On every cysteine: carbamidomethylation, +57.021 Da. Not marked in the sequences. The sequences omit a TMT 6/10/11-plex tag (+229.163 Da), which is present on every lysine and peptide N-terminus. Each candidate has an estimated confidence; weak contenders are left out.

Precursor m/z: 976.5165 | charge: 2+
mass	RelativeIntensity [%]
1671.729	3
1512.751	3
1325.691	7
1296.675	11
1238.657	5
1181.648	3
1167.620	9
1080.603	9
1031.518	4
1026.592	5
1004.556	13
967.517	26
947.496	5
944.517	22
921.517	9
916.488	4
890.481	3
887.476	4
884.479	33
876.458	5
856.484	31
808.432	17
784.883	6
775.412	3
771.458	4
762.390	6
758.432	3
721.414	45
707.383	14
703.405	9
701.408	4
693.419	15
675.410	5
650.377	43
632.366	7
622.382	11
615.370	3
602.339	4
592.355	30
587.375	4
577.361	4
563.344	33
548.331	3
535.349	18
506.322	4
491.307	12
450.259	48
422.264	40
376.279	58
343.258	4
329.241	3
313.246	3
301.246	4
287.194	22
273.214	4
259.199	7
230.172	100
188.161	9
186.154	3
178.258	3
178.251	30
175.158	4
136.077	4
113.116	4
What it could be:
- GYLSAYM[Oxidation]ITDTDK, probability 99%
PTMs: oxidation on M7; Elemental formula: C81[13C]8H140N16[15N]2O28S; Share of listed intensity explained: 82%; Bond coverage: 12 of 12; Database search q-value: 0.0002; Source protein: Chaperonin GroEL (groEL, B8FNT7); Organism: Desulfitobacterium hafniense
What each peak is: imm. Y 136.08, cleaved tag 230.17, a1 259.20, b1 287.19, y1 376.28, a2 422.26, b2 450.26, y2 491.31, a3 535.35, b3 563.34, y3 592.36, a4 622.38, b4-H2O 632.37, b4 650.38, a5 693.42, b5-H2O 703.41, y4 707.38, b5 721.41, y5 808.43, a6 856.48, b6 884.48, y6 921.52, precursor-CH4SO++ 944.52, precursor-H2O++ 967.52, y7-CH4SO 1004.56, b7 1031.52, b8-CH4SO 1080.60, y8-CH4SO 1167.62, b9-CH4SO 1181.65, y9-CH4SO 1238.66, b10-CH4SO 1296.68, y10-CH4SO 1325.69, b12-CH4SO 1512.75

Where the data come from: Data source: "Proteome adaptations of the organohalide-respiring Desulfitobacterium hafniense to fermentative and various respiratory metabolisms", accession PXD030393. Derived from Desulfitobacterium hafniense DCB-2. Recorded for this sample: strain: DCB-2; material: cells; extract: OFF-Gel peptide fraction; fraction: 01. The peptides result from digestion with trypsin. Fragmentation by HCD; spectra measured on Orbitrap Fusion Lumos.